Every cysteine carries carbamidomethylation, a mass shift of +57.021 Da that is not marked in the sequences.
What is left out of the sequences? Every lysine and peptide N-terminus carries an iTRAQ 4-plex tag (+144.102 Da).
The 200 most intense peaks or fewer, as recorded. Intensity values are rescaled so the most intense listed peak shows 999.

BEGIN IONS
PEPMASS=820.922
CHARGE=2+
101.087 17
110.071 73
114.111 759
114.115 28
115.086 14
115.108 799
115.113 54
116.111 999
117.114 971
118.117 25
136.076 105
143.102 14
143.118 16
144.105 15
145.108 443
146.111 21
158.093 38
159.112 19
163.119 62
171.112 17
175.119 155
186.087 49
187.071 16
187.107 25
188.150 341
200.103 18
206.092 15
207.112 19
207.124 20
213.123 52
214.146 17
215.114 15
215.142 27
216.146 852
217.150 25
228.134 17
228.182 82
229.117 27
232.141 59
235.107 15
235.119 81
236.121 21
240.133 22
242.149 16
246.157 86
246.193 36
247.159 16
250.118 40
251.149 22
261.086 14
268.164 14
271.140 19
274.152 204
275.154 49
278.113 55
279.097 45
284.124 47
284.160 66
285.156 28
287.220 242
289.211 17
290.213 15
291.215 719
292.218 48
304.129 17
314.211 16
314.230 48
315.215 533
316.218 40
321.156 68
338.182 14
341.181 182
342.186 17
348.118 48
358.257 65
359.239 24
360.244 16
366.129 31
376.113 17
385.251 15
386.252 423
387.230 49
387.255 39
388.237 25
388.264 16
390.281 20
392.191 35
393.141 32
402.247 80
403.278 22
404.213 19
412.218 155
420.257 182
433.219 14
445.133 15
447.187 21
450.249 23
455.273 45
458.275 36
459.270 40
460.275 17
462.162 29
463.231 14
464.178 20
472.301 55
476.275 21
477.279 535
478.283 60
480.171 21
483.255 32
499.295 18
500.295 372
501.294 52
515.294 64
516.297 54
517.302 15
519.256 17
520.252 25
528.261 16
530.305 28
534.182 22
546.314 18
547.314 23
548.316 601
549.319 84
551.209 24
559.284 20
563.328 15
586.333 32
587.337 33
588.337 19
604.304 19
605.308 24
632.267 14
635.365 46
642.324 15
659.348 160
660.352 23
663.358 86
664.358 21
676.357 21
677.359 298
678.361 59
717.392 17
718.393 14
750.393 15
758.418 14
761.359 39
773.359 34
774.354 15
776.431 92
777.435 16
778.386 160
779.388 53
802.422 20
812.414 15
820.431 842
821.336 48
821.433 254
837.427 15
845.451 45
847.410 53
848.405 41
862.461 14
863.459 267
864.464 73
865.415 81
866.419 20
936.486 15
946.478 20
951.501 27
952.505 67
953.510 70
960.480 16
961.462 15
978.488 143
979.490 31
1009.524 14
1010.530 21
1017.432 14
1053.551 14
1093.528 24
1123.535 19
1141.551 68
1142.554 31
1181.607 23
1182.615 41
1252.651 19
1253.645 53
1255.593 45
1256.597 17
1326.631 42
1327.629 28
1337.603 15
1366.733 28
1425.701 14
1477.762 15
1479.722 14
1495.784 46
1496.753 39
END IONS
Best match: AVANYDSVEAGEK
Confidence: very strong
Modifications: only the fixed ones
Elemental formula: C65[13C]6H113N17[15N]2O25
Theoretical neutral mass: 1639.8297 Da
Cleavages seen: 12 of 12
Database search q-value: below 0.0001
Taxon: Mus musculus
Order taken from the database: none
Annotated peaks: reporter ion at 114.111 | reporter ion at 114.115 | reporter ion at 115.108 | reporter ion at 115.113 | reporter ion at 116.111 | reporter ion at 117.114 | reporter ion M+1 at 118.117 | Y immonium at 136.076 | internal-VA-28 at 143.118 | intact tag at 145.108 | intact tag M+1 at 146.111 | internal-AN-28 at 158.093 | internal-SV-28 at 159.112 | internal-VA at 171.112 | internal-AN at 186.087 | internal-GE at 187.071 | internal-SV at 187.107 | a1 at 188.150 | b1 at 216.146 | b1 M+1 at 217.150 | internal-VE at 229.117 | internal-NY-28 at 250.118 | internal-NY at 278.113 | internal-YD at 279.097 | internal-VAN at 285.156 | a2 at 287.220 | y1 at 291.215 | y1 M+1 at 292.218 | b2 at 315.215 | b2 M+1 at 316.218 | internal-YDS-18 at 348.118 | a3 at 358.257 | internal-YDS at 366.129 | b3 at 386.252 | b3 M+1 at 387.255 | internal-NYD at 393.141 | y2-18 at 402.247 | y2 at 420.257 | y3-18 at 459.270 | y3-18 M+1 at 460.275 | internal-ANYD at 464.178 | a4 at 472.301 | y3 at 477.279 | y3 M+1 at 478.283 | internal-NYDS at 480.171 | b4 at 500.295 | b4 M+1 at 501.294 | y4-18 at 530.305 | y4 at 548.316 | y4 M+1 at 549.319 | a5 at 635.365 | y5-18 at 659.348 | y5-18 M+1 at 660.352 | b5 at 663.358 | b5 M+1 at 664.358 | y5 at 677.359 | y5 M+1 at 678.361 | a6 at 750.393 | y6-18 at 758.418 | b6-17 at 761.359 | y6 at 776.431 | y6 M+1 at 777.435 | b6 at 778.386 | b6 M+1 at 779.388 | p-17(2+) at 812.414 | a7 at 837.427 | y7-18 at 845.451 | b7-18 at 847.410 | y7 at 863.459 | y7 M+1 at 864.464 | b7 at 865.415 | b7 M+1 at 866.419 | b8-18 at 946.478 | y8-18 at 960.480 | y8-17 at 961.462 | y8 at 978.488 | y8 M+1 at 979.490 | b9 at 1093.528 | y9-18 at 1123.535 | y9 at 1141.551 | y9 M+1 at 1142.554 | y10 at 1255.593 | y10 M+1 at 1256.597 | y11 at 1326.631 | y11 M+1 at 1327.629 | y12 at 1425.701

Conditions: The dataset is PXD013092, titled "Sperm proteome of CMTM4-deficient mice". The sample under study is from Mus musculus. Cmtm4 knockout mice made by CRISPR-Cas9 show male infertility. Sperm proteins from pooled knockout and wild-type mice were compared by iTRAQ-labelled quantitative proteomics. Recorded for this sample: material: sperm; itraq mix: Cmtm4 knockout and wild type. The proteins underwent trypsin digestion. The mass spectrometer used for acquisition was Q Exactive.